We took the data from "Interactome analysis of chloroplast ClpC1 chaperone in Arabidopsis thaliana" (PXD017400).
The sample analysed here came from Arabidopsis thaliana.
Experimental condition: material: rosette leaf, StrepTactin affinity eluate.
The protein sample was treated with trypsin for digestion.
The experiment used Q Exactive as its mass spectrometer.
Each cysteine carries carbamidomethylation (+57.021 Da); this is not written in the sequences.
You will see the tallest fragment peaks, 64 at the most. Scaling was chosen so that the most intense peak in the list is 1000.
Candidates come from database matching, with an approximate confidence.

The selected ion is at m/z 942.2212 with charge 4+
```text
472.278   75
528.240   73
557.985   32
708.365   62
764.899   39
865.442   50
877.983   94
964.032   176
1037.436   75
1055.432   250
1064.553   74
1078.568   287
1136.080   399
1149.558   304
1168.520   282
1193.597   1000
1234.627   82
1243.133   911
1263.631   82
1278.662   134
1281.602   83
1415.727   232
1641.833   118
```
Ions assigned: {"865.44": "y7", "1278.66": "y11", "1415.73": "y12 +H", "708.37": "y12++", "764.90": "y13++ +I", "877.98": "y15++ +LL", "964.03": "y17++ +AT", "1078.57": "y20++ +GGD", "1136.08": "y21++ +D", "1193.60": "y22++ +D", "1243.13": "y23++ +V", "1064.55": "y31+++", "1055.43": "b11", "1168.52": "b12 +L", "1281.60": "b13 +I", "1234.63": "y23-NH3++", "1037.44": "b11-H2O"}
Candidate: ALDW[+31.9898]GPGGGPDLIVDDGGDATLLIHEGVKAEEIFEK - very low, 30%